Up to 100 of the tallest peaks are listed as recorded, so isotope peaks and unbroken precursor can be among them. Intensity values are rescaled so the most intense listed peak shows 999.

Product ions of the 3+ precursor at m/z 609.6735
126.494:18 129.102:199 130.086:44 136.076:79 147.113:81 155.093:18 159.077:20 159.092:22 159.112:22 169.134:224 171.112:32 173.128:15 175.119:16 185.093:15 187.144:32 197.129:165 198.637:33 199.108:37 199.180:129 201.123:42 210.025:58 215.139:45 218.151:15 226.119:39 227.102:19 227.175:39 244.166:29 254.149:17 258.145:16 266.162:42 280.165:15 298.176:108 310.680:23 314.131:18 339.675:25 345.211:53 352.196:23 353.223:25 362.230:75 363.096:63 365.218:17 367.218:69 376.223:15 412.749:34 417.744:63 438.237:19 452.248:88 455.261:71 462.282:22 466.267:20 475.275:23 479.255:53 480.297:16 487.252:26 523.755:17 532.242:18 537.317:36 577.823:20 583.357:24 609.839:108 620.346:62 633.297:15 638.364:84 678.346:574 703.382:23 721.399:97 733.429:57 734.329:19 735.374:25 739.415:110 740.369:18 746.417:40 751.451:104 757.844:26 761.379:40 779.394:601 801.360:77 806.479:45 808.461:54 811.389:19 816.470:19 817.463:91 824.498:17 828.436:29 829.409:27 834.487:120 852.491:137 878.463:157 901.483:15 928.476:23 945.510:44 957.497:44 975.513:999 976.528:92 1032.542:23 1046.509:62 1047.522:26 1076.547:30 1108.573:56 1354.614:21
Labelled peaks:
- y1 +K, 147.113
- y2 +A, 218.151
- y3 +F, 365.218
- y4 +S, 452.248
- y6 +PE, 678.346
- y6(2+), 339.675
- y7 +T, 779.394
- y8 +V, 878.463
- y9 +P, 975.513
- y10 +T, 1076.547
- b2 +HK, 266.162
- b4 +LT, 480.297
- b5 +G, 537.317
- b6 +T, 638.364
- b7 +L, 751.451
- b7(2+), 376.223
- b8 +T, 852.491
- b9(2+) +P, 475.275
- y1-18, 129.102
- y1-17, 130.086
- y2-17, 201.123
- y7-18, 761.379
- y9-18, 957.497
- y9-18(2+), 479.255
- b4-18, 462.282
- b6-18, 620.346
- b6-18(2+), 310.680
- b7-18, 733.429
- b7-18(2+), 367.218
- b8-18, 834.487
- b8-18(2+), 417.744
- b9-18(2+), 466.267
- a8, 824.498
- int(TG), 159.077
- int(PV-28), 169.134
- int(TP-28), 171.112
- int(LT-28), 187.144
- int(PV), 197.129
- int(TP), 199.108
- int(LT), 215.139
- int(PE), 227.102
- int(TPV-18), 280.165
- int(TPV), 298.176
- int(PESFA), 532.242
Best candidate: HKLTGTLTPVTPESFAK
Confidence in the match: 0.99
Alternative assignments: nothing close
Modifications: none
Precursor mass error: +2.7 ppm
Backbone bonds with an ion: 13 of 16
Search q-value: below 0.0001
Species: Sordaria macrospora
Order not fixed by the main ion series: H1-K2, L3-T4, P12-E13
Further peaks fit a co-eluting peptide: LLSC[+57.0215]DMYQAYKPNPK, charge 3, m/z 609.96; its peaks: b2 227.175, y2 244.166, y4 455.261, y5 583.357, y6 746.417, y8 945.510, y9 1108.573

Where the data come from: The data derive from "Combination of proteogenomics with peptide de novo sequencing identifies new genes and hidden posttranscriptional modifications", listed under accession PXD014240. The sample was prepared from Sordaria macrospora. Sample conditions: strain: R19027 (wild type); genotype: wild type; genome: PRJNA391581; material: mycelium; time: 7 days; medium: BMM liquid medium; method: trypsin digestion, pH 8. Protein digestion was performed with trypsin.